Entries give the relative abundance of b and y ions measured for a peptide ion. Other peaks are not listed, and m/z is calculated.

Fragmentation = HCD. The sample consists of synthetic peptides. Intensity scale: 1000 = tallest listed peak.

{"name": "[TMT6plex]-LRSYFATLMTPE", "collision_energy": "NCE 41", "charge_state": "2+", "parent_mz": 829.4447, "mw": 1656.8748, "peakList": [[148.060, 30, "y1"], [245.113, 1000, "y2"], [343.254, 40, "b1"], [346.161, 80, "y3"], [484.282, 160, "b6 2+"], [499.355, 30, "b2"], [534.806, 520, "b7 2+"], [586.387, 10, "b3"], [591.348, 230, "b8 2+"], [656.868, 40, "b9 2+"], [749.451, 20, "b4"], [896.519, 40, "b5"], [967.556, 50, "b6"], [1068.604, 140, "b7"], [1181.688, 90, "b8"], [1312.729, 20, "b9"]]}

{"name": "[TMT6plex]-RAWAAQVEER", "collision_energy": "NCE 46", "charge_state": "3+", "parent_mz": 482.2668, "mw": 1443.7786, "peakList": [[175.119, 1000, "y1"], [193.639, 330, "b1 2+"], [229.158, 70, "b2 2+"], [304.162, 690, "y2"], [322.198, 80, "b3 2+"], [357.716, 160, "b4 2+"], [386.271, 130, "b1"], [393.235, 210, "b5 2+"], [433.204, 220, "y3"], [457.264, 330, "b6 2+"], [532.273, 240, "y4"], [643.388, 90, "b3"], [660.331, 150, "y5"], [714.425, 210, "b4"], [731.368, 190, "y6"], [785.462, 280, "b5"], [913.521, 160, "b6"], [988.485, 50, "y8"], [1059.522, 50, "y9"]]}

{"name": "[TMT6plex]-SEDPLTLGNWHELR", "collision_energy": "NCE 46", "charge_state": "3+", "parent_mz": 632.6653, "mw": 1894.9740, "peakList": [[175.119, 140, "y1"], [277.656, 20, "y4 2+"], [288.203, 140, "y2"], [317.202, 70, "b1"], [417.246, 60, "y3"], [446.245, 180, "b2"], [554.305, 100, "y4"], [561.272, 1000, "b3"], [658.325, 180, "b4"], [740.384, 30, "y5"], [771.409, 80, "b5"], [854.427, 80, "y6"], [872.456, 20, "b6"], [911.448, 70, "y7"], [1024.532, 30, "y8"], [1125.580, 20, "y9"]]}

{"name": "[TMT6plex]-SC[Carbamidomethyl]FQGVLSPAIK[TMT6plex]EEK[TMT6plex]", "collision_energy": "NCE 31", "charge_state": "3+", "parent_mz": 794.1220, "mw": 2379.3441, "peakList": [[317.202, 170, "b1"], [376.276, 350, "y1"], [477.233, 180, "b2"], [496.313, 180, "y4 2+"], [505.318, 240, "y2"], [552.855, 180, "y5 2+"], [624.301, 170, "b3"], [634.361, 260, "y3"], [636.900, 1000, "y7 2+"], [680.416, 500, "y8 2+"], [736.958, 420, "y9 2+"], [752.360, 310, "b4"], [786.492, 80, "y10 2+"], [809.381, 300, "b5"], [815.003, 430, "y11 2+"], [874.003, 330, "b12 2+"], [879.032, 190, "y12 2+"], [908.450, 490, "b6"], [938.524, 250, "b13 2+"], [952.567, 200, "y13 2+"], [991.619, 250, "y4"], [1003.045, 260, "b14 2+"], [1021.534, 320, "b7"], [1032.582, 220, "y14 2+"], [1108.566, 420, "b8"], [1175.740, 70, "y6"], [1272.793, 360, "y7"], [1276.656, 100, "b10"], [1359.825, 180, "y8"], [1389.740, 160, "b11"], [1472.909, 110, "y9"], [1628.999, 30, "y11"]]}

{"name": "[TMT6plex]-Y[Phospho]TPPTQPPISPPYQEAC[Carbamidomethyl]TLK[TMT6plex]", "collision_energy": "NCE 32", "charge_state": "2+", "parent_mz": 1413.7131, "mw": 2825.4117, "peakList": [[376.276, 300, "y1"], [473.200, 300, "b1"], [489.360, 70, "y2"], [574.248, 630, "b2"], [590.407, 100, "y3"], [750.438, 90, "y4"], [818.434, 80, "y12 2+"], [821.475, 160, "y5"], [869.401, 170, "b5"], [915.487, 360, "y14 2+"], [997.459, 880, "b6"], [1078.576, 90, "y7"], [1127.093, 640, "y18 2+"], [1304.649, 240, "b9"], [1391.681, 90, "b10"], [1435.745, 1000, "y10"], [1522.777, 350, "y11"], [1732.914, 110, "y13"], [1829.967, 630, "y14"]]}

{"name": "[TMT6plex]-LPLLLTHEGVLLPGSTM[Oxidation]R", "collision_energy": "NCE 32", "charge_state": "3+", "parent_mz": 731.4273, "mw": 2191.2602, "peakList": [[175.119, 40, "y1"], [332.658, 30, "y6 2+"], [343.254, 190, "b1"], [423.202, 30, "y3"], [509.337, 240, "b7 2+"], [553.391, 80, "b3"], [567.255, 30, "y5"], [573.858, 690, "b8 2+"], [602.369, 800, "b9 2+"], [651.903, 1000, "b10 2+"], [656.838, 150, "y12 2+"], [664.308, 710, "y6"], [666.475, 240, "b4"], [707.361, 40, "y13 2+"], [708.445, 800, "b11 2+"], [763.903, 10, "y14 2+"], [764.987, 320, "b12 2+"], [777.392, 220, "y7"], [779.559, 230, "b5"], [880.607, 440, "b6"], [890.476, 310, "y8"], [925.514, 110, "y17 2+"], [989.545, 70, "y9"], [1017.666, 20, "b7"], [1046.566, 370, "y10"], [1175.609, 180, "y11"], [1312.668, 30, "y12"], [1413.715, 20, "y13"]]}

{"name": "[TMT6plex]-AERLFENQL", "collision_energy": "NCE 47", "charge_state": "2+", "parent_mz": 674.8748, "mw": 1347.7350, "peakList": [[132.102, 281, "y1"], [260.160, 62, "y2"], [301.207, 812, "b1"], [350.221, 94, "b4 2+"], [374.203, 31, "y3"], [423.755, 156, "b5 2+"], [430.250, 1000, "b2"], [488.277, 375, "b6 2+"], [545.298, 250, "b7 2+"], [586.351, 188, "b3"], [609.327, 31, "b8 2+"], [699.435, 31, "b4"], [846.503, 62, "b5"], [919.500, 94, "y7"], [975.546, 94, "b6"], [1048.542, 31, "y8"], [1089.589, 94, "b7"]]}

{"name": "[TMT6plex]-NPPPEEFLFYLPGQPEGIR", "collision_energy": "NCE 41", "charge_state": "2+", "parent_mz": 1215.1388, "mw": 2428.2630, "peakList": [[175.119, 170, "y1"], [288.203, 10, "y2"], [344.213, 1000, "b1"], [345.224, 290, "y3"], [441.266, 250, "b2"], [571.320, 180, "y5"], [699.378, 30, "y6"], [756.400, 40, "y7"], [764.414, 20, "b5"], [853.453, 430, "y8"], [893.457, 40, "b6"], [966.537, 130, "y9"], [995.009, 40, "y17 2+"], [1040.525, 20, "b7"], [1129.600, 140, "y10"], [1276.668, 130, "y11"], [1389.753, 60, "y12"], [1536.821, 40, "y13"]]}